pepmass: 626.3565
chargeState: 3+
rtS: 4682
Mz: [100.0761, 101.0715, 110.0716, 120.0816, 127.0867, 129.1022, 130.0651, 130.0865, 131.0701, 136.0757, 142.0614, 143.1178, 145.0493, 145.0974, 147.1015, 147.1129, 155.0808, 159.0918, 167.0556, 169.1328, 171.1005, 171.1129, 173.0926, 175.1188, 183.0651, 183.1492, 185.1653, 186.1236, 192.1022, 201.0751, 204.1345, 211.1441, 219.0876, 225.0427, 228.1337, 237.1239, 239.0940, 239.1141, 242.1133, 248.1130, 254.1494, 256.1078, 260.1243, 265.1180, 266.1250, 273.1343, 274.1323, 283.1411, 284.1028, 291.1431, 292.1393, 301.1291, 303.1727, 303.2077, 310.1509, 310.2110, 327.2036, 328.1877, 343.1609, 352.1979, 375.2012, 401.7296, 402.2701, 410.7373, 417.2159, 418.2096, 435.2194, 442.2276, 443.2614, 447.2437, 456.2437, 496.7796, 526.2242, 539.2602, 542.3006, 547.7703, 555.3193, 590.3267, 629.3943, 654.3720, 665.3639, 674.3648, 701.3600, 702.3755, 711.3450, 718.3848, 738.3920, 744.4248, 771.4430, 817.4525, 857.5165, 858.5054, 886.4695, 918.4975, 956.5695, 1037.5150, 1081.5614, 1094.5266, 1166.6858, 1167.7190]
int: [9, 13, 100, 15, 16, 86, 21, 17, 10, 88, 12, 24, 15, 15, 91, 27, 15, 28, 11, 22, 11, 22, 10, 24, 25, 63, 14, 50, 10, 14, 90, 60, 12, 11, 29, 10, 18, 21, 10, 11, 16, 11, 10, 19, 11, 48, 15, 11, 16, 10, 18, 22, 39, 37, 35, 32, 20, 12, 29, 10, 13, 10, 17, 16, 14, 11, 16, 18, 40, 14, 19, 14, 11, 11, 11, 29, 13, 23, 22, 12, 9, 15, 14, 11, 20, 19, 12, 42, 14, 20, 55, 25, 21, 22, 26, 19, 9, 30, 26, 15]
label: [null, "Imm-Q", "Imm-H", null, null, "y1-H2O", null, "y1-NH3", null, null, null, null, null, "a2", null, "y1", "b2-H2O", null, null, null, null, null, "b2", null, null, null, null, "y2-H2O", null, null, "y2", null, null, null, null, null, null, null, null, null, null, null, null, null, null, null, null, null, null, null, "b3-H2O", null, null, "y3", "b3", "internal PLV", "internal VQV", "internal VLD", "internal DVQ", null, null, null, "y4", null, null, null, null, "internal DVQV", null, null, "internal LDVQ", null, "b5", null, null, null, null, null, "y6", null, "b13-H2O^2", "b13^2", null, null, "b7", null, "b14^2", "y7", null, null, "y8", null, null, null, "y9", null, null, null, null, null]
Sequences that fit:
- ATHTDGKPLVLDVQVVGK, probability 99%
Molecular formula: C83H141N23O26 | Matched intensity: 37% | Bonds covered: 13 of 17 | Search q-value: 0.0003 | From protein: TmcB/TmcC TPR repeats domain-containing protein (CHLRE_01g003950v5, A0A2K3E4X2) | Protein positions: 1277-1294 | Taxon: Chlamydomonas reinhardtii | Precursor neutral mass: 1876.048 Da | Order not fixed by the main ion series: A1-T2, T4-D5, G6-K7, P8-L9

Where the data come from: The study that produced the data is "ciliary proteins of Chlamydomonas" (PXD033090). Taxon: Chlamydomonas reinhardtii. The study asks how different transition zone proteins control the protein composition of cilia in Chlamydomonas reinhardtii. Cilia were isolated from wild type and three transition zone mutants (tctn1, cep290, nphp4) and profiled by label-free proteomics. Conditions of this sample: strain: 21gr (CC-1690, mt+); genotype: wild type; material: cilia. Enzyme used for proteolysis: trypsin. Acquired on Q Exactive HF with HCD.